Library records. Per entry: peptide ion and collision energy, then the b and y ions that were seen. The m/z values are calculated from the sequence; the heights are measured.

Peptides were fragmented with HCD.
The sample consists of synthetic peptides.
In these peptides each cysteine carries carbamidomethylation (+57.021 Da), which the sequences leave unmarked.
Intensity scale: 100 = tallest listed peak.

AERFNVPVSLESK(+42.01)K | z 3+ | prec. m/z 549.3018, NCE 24
147.113 1 y1
309.653 9 b5^2
317.218 2 y2
323.692 2 y5^2
359.188 15 b6^2
367.208 8 y6^2
404.250 13 y3
407.714 72 b7^2
457.248 18 b8^2
465.269 96 y8^2
500.764 10 b9^2
533.293 28 y4
618.299 28 b5
646.377 20 y5
717.368 100 b6
723.409 2 y12^2
733.409 100 y6
832.477 25 y7
913.489 16 b8
929.530 49 y8
1000.521 6 b9
1113.605 1 b10

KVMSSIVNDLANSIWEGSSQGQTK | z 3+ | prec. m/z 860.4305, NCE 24
147.113 13 y1
248.160 17 y2
359.211 4 b3
433.241 16 y4
487.752 6 b9^2
533.275 6 b5
544.294 7 b10^2
554.257 24 y10^2
561.299 7 y5
579.813 6 b11^2
610.799 3 y11^2
636.834 6 b12^2
646.359 10 b6
648.331 16 y6
680.350 44 b13^2
711.336 9 y13^2
735.363 20 y7
736.893 4 b14^2
745.428 15 b7
746.855 4 y14^2
792.385 89 y8
803.397 4 y15^2
829.932 13 b15^2
859.471 10 b8
894.453 8 b16^2
917.932 4 y17^2
921.427 51 y9
974.498 19 b9
1107.506 100 y10
1158.619 27 b11
1220.591 9 y11
1272.662 9 b12
1359.694 8 b13
1421.666 8 y13
1472.778 18 b14

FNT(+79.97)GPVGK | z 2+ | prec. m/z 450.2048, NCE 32
147.113 18 y1
200.631 3 y4^2
204.134 100 y2
262.119 32 b2
303.203 9 y3
400.255 31 y4
443.133 8 b3
457.277 60 y5
500.154 2 b4
752.334 18 y7

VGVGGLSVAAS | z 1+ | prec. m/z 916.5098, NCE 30
157.097 10 b2
248.124 7 y3
256.166 18 b3
313.187 21 b4
347.193 10 y4
370.208 38 b5
434.225 13 y5
483.293 90 b6
570.325 100 b7
669.393 46 b8
740.430 61 b9
811.467 26 b10

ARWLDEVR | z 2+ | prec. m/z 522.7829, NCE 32
175.119 36 y1
274.187 100 y2
386.193 3 b6^2
403.230 53 y3
409.214 4 y6^2
414.225 4 b3
487.264 6 y7^2
518.257 18 y4
527.309 7 b4
631.341 18 y5
642.336 82 b5
771.378 91 b6
817.420 49 y6
870.447 19 b7

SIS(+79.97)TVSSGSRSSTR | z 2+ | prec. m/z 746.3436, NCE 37
175.119 100 y1
201.123 31 b2
276.167 11 y2
363.199 12 y3
375.696 12 y7^2
419.212 25 y8^2
450.231 40 y4
462.728 49 y9^2
512.263 22 y10^2
562.786 79 y11^2
646.286 5 y12^2
750.385 11 y7
837.417 9 y8
924.449 31 y9
1023.518 11 y10

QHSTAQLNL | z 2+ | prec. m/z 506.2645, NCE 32
132.102 18 y1
246.145 38 y2
263.124 5 b5^2
266.125 20 b2
327.154 19 b6^2
353.157 9 b3
359.229 4 y3
383.696 4 b7^2
454.204 9 b4
525.242 61 b5
653.300 100 b6
766.384 31 b7
880.427 6 b8

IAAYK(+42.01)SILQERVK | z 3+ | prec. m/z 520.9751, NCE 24
185.128 12 b2
256.166 2 b3
486.795 2 y8^2
571.848 6 y9^2
653.380 15 y10^2
659.383 2 y5
688.898 100 y11^2
724.417 72 y12^2
772.468 2 y6
972.584 2 y8

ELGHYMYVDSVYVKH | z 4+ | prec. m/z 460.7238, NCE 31
156.077 100 y1
219.111 2 b4^2
243.134 2 b2
273.655 13 y4^2
284.172 32 y2
316.171 2 y8^3
323.190 9 y5^2
366.706 21 y6^2
383.240 21 y3
424.219 51 y7^2
437.214 4 b4
473.753 28 y8^2
533.254 2 y13^3
546.303 65 y4
555.285 22 y9^2
600.278 2 b5
620.805 1 y10^2
645.372 14 y5
702.337 2 y11^2
731.318 2 b6
732.404 16 y6
847.431 32 y7
894.381 4 b7
946.499 5 y8

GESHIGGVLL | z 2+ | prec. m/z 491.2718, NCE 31
132.102 44 y1
187.071 2 b2
245.186 24 y2
411.162 16 b4
524.246 23 b5
581.268 5 b6
638.289 29 b7
737.358 100 b8
850.442 27 b9

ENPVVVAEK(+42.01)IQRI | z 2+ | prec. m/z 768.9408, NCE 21
244.093 8 b2
288.203 23 y2
341.146 2 b3
416.262 17 y3
440.214 20 b4
529.346 12 y4
539.282 28 b5
638.351 23 b6
647.398 64 y11^2
699.451 10 y5
703.394 100 b12^2
709.388 11 b7
828.494 24 y6
838.430 6 b8
899.531 50 y7
998.599 64 y8
1008.536 13 b9
1097.668 36 y9
1121.620 14 b10
1196.736 5 y10
1249.679 11 b11
1293.789 12 y11

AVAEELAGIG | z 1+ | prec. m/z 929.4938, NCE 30
171.113 42 b2
189.123 6 y2
242.150 73 b3
317.182 5 y4
371.193 75 b4
430.266 6 y5
500.235 100 b5
559.309 6 y6
613.319 84 b6
684.356 48 b7
741.378 77 b8
854.462 9 b9